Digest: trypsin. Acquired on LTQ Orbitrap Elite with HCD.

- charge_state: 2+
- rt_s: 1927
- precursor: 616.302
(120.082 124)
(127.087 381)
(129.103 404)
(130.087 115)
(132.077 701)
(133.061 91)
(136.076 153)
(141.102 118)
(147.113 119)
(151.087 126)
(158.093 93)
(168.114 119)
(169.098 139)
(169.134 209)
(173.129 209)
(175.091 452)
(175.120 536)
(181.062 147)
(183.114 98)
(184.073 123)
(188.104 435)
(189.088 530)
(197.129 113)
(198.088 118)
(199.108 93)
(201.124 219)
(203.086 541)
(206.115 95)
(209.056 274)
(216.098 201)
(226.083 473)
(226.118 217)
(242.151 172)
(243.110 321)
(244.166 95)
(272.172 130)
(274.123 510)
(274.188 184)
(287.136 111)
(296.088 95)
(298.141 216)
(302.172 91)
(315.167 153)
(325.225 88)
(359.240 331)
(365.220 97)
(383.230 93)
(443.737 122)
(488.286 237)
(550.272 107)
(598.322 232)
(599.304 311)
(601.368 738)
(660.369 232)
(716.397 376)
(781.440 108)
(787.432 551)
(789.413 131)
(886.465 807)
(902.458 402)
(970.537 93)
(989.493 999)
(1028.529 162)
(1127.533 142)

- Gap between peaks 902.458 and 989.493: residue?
  With a residue mass of 87.032, serine (S) matches the gap of 87.035.

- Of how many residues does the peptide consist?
  11 amino acid residues.

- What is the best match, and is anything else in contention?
  NQSDADLEALR
Posterior probability: 99%

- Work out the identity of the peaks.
  y1-NH3	158.093
y1	175.120
b2-NH3	226.083
b2	243.110
y3	359.240
y4	488.286
y10-H2O²⁺	550.272
y5	601.368
y6	716.397
y7	787.432
y8	902.458
y9	989.493

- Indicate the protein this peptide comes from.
  Apoptosis-stimulating of p53 protein 2 (TP53BP2, Q13625), residues 712 to 722.

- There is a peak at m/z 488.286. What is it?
  m/z 488.286 is due to y4, that is, the last 4 residues (EALR), charge 1+.

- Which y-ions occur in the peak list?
  y1, y3, y4, y5, y6, y7, y8 and y9.

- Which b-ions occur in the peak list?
  b2.